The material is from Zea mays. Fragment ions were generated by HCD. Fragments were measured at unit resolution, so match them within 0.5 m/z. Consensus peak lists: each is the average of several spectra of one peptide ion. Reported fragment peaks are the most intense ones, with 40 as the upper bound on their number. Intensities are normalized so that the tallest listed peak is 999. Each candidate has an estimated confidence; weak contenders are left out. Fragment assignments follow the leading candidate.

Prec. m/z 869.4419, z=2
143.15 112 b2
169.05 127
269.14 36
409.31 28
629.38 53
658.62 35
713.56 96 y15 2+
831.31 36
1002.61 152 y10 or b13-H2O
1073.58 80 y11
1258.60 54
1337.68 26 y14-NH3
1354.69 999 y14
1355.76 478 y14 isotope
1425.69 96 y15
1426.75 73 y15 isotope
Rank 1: AAVAAPSPAAAAAADEVER 0.90
Molecular formula: C73H120N22O27